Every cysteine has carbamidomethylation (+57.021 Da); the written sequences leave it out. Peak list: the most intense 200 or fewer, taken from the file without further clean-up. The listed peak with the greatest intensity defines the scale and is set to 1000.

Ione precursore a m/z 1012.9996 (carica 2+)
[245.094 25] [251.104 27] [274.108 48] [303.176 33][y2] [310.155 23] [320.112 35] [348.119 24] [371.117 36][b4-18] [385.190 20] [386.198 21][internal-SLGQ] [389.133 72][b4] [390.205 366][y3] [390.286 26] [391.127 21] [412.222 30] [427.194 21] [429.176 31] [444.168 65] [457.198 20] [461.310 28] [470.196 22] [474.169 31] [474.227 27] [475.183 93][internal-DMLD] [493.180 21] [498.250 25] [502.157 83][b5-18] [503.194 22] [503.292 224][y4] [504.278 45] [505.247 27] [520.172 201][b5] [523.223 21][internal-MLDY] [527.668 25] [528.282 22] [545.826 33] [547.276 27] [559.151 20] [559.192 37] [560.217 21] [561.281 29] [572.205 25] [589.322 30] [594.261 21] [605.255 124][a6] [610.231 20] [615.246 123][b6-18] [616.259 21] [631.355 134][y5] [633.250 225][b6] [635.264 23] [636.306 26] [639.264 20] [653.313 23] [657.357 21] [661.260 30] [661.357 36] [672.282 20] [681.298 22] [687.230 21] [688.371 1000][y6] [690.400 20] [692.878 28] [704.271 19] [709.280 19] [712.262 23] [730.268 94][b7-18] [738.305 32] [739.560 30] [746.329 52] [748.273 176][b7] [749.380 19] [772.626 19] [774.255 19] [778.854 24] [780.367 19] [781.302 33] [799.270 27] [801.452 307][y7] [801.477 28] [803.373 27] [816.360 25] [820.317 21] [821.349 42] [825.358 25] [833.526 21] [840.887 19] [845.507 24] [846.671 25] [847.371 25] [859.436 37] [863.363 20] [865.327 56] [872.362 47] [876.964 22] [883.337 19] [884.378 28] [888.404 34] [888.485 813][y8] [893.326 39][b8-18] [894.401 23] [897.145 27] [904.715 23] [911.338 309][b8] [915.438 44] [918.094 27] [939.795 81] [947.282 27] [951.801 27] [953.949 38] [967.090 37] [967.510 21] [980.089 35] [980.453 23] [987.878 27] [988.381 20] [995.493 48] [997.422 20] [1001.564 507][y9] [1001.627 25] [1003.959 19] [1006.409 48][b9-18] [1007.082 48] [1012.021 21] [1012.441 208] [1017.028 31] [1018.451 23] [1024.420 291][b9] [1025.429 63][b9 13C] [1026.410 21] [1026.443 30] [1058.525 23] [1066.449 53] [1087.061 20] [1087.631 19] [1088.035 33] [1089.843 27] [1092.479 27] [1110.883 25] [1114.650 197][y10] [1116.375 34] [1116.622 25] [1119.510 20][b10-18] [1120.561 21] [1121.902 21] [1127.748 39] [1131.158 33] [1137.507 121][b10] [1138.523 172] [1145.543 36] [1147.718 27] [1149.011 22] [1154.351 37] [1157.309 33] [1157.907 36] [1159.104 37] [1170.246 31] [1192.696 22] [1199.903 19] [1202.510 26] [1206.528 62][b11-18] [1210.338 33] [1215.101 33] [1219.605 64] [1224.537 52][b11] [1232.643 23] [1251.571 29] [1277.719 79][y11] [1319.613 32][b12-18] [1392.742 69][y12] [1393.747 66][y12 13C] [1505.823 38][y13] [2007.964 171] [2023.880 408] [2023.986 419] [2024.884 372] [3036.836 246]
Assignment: SDADMLDYLLSLGQISQR 99%
Modifications: none; Formula: C86H141N23O31S; Monoisotopic mass: 2023.9885 Da; Mass error: -1.9 ppm; Intensity explained: 51%; Protein match: Protein FAM151A (FAM151A, F1N3E9); Location: 49-66; Organism: Bos taurus; Observed mass: 2023.985 Da; Stretches of unproven order: S1-D4, Q17-R18

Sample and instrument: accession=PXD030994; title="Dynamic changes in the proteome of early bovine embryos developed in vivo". Origin (species): Bos taurus. Proteolysis: trypsin. Data were collected on timsTOF Pro.